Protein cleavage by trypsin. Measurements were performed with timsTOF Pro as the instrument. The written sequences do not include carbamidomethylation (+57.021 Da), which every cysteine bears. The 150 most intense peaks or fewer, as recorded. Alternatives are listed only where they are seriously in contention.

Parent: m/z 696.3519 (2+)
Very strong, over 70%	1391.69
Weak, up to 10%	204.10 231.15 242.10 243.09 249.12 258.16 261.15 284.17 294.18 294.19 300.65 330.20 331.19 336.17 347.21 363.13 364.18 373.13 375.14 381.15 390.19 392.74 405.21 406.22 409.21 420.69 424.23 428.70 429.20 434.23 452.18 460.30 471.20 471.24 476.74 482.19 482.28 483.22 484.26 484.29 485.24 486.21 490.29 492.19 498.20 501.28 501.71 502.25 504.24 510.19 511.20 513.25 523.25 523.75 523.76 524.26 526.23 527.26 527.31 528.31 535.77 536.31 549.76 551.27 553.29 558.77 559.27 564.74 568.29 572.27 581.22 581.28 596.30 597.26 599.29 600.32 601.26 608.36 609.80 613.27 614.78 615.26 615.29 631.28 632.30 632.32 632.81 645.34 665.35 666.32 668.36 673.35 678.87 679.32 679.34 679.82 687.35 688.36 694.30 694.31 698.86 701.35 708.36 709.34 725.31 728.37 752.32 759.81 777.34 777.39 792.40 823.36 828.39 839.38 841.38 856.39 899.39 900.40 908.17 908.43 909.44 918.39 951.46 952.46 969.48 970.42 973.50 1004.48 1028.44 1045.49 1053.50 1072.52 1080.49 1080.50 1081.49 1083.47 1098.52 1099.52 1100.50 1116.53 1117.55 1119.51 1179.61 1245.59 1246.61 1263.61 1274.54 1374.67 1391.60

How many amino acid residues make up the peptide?
It contains 11 residues.

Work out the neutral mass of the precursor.
Evaluating 2 × (m/z − 1.00728) gives 1390.689 Da.

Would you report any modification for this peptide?
None.

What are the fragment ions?
258.16 [b2-H2O] | 294.18 [y2] | 347.21 [b3] | 364.18 [b6^2+] | 381.15 [int. HDQ] | 405.21 [y3-H2O] | 406.22 [y3-H2O M+1] | 428.70 [b7^2+] | 471.20 [int. FAHD] | 484.26 [b4] | 485.24 [b8^2+] | 510.19 [int. HDQE] | 523.25 [y8^2+] | 523.75 [y8^2+ M+1] | 536.31 [y4] | 549.76 [b9^2+] | 558.77 [y9^2+] | 559.27 [y9^2+ M+1] | 581.28 [b5-H2O] | 599.29 [b5] | 614.78 [b10-NH3^2+] | 615.29 [b10-NH3^2+ M+1] | 632.30 [y10^2+] | 665.35 [y5] | 687.35 [precursor-H2O^2+] | 709.34 [b6-H2O] | 828.39 [a7] | 839.38 [b7-NH3] | 856.39 [b7] | 908.43 [y7] | 909.44 [y7 M+1] | 951.46 [b8-H2O] | 952.46 [b8-NH3] | 969.48 [b8] | 1045.49 [y8] | 1080.50 [b9-H2O] | 1081.49 [b9-NH3] | 1098.52 [b9] | 1099.52 [b9 M+1] | 1116.53 [y9] | 1245.59 [b10] | 1263.61 [y10] | 1391.69 [precursor]

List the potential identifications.
KFAHDQELEFK [secure]

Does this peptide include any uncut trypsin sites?
The chain stayed uncut after K1, which makes 1.